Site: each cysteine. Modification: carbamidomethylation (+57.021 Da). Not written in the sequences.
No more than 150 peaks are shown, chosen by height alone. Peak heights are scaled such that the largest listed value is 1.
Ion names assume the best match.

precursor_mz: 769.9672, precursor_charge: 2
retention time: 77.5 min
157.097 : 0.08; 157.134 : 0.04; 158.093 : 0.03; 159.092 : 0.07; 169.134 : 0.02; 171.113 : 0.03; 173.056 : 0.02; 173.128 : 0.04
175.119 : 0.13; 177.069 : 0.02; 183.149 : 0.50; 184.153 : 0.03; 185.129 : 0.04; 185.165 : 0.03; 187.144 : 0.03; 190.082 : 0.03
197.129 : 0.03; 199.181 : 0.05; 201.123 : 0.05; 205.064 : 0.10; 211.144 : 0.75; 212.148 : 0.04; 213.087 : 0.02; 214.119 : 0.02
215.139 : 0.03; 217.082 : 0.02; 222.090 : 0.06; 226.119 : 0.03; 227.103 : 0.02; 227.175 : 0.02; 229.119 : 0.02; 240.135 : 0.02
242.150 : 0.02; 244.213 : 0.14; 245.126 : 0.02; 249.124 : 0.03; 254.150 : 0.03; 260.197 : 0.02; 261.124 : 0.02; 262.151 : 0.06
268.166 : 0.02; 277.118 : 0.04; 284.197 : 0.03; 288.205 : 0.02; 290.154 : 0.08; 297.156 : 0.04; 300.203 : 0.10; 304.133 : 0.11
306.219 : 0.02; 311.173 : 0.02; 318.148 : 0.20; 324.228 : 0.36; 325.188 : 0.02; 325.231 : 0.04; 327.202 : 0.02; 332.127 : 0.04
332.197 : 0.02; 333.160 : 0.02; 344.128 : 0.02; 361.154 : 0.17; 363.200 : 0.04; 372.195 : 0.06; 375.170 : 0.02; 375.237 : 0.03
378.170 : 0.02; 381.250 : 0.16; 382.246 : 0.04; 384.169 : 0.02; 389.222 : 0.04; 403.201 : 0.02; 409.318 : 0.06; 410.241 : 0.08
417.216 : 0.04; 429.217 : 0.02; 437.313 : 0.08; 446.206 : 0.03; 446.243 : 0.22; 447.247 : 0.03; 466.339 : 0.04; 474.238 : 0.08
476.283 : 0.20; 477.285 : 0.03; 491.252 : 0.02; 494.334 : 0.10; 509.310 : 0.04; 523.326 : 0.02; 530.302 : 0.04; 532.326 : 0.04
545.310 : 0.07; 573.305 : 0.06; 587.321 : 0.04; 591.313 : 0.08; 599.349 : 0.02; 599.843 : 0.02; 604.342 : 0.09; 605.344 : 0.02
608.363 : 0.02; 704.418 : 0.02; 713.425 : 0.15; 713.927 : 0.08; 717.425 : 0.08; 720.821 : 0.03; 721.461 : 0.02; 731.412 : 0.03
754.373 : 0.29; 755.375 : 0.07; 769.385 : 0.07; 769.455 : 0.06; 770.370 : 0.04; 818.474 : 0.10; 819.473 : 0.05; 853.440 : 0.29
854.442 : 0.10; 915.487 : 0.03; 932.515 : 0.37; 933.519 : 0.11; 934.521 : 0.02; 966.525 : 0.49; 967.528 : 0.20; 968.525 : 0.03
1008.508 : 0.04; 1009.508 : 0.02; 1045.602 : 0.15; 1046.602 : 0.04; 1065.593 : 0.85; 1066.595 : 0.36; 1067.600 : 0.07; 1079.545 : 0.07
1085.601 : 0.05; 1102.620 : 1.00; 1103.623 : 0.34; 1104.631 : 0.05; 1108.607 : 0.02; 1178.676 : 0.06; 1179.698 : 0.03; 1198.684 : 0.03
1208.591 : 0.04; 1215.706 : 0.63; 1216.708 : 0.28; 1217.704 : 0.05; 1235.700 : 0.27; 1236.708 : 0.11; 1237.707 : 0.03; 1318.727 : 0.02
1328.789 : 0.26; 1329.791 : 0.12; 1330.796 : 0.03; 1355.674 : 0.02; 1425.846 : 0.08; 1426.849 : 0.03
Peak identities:
175.119 → y1 +R
262.151 → y2 +S
375.237 → y3 +I
476.283 → y4 +T
604.342 → y5 +Q
717.425 → y6 +L
818.474 → y7 +T
932.515 → y8 +N
1045.602 → y9 +I
1102.620 → y10 +G
1215.706 → y11 +I
608.363 → y11^2+
1328.789 → y12 +I
1425.846 → y13 +P
713.425 → y13^2+
211.144 → b2 +IP
324.228 → b3 +I
437.313 → b4 +I
494.334 → b5 +G
721.461 → b7 +IN
158.093 → y1-NH3
245.126 → y2-NH3
587.321 → y5-NH3
915.487 → y8-NH3
1085.601 → y10-NH3
1198.684 → y11-NH3
599.349 → y11-H2O^2+
599.843 → y11-NH3^2+
704.418 → y13-H2O^2+
306.219 → b3-H2O
183.149 → a2
409.318 → a4
466.339 → a5
171.113 → internal IG
173.128 → internal IS-CO
187.144 → internal TL-CO
197.129 → internal TL-H2O
199.181 → internal II-CO
201.123 → internal IS
215.139 → internal TL
227.175 → internal II
242.150 → internal LQ
284.197 → internal IIG
381.250 → internal PIIG
184.153 → a2 13C
212.148 → b2 13C
325.231 → b3 13C
477.285 → y4 13C
605.344 → y5 13C
713.927 → y13^2+ 13C
819.473 → y7 13C
933.519 → y8 13C
934.521 → y8 13C2
1046.602 → y9 13C
1103.623 → y10 13C
1104.631 → y10 13C2
1216.708 → y11 13C
1217.704 → y11 13C2
1329.791 → y12 13C
1330.796 → y12 13C2
1426.849 → y13 13C
Candidate: IPIIGINTLQTISR
Probability: 99%
Formula: C69H123N19O20
Monoisotopic mass: 1537.9192 Da
Mass error: +0.4 ppm
Backbone bonds with an ion: 13 of 13
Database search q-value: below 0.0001
From protein: Glycosyltransferase, putative (EHI_085980, C4M353)
Location: 859-872
Protein's organism: Entamoeba histolytica
Observed mass: 1537.920 Da
Order not fixed by the main ion series: none

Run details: Source organism: Entamoeba histolytica HM-1:IMSS. Proteins were subjected to digestion with trypsin. Instrument = Orbitrap Fusion Lumos.